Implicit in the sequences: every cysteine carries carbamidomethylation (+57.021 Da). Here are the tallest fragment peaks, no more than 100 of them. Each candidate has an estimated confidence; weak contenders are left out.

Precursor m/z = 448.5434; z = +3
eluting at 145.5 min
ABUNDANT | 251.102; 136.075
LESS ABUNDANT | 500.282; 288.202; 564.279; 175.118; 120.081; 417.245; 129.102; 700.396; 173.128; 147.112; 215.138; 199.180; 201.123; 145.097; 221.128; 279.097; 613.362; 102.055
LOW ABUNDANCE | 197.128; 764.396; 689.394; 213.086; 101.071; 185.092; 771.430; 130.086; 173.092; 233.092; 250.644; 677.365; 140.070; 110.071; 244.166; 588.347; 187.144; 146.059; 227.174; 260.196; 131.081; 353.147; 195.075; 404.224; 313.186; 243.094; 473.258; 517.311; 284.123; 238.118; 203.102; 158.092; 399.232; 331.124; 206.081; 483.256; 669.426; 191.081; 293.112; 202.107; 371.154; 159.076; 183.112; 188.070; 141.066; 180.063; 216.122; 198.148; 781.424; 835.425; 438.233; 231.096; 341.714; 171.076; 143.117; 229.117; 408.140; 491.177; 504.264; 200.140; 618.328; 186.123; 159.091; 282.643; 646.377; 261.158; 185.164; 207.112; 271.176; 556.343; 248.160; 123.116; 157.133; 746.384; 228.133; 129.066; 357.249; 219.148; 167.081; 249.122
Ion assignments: 175.118 (y1) | 288.202 (y2) | 417.245 (y3) | 564.279 (y4) | 282.643 (y4^2) | 677.365 (y5) | 764.396 (y6) | 835.425 (y7) | 279.097 (b2) | 408.140 (b3) | 158.092 (y1-NH3) | 271.176 (y2-NH3) | 399.232 (y3-H2O) | 500.282 (y4-CH4SO) | 250.644 (y4-CH4SO^2) | 613.362 (y5-CH4SO) | 700.396 (y6-CH4SO) | 746.384 (y6-H2O) | 771.430 (y7-CH4SO) | 491.177 (b4-H2O) | 251.102 (a2) | 102.055 (immonium E) | 136.075 (immonium Y)
Peptide matches:
1) DYETASLM[Oxidation]EIR: 0.99
Mods: oxidation on M8 | Molecular formula: C56H90N14O22S | Precursor error: +0.7 ppm | Cleavages seen: 9 of 10 | Stretches of unproven order: D1-Y2

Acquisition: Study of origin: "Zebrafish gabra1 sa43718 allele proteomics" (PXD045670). Sample origin: Danio rerio. Sample conditions: material: whole brain homogenate. Digestion of the proteins employed trypsin. The measurements were made on Q Exactive.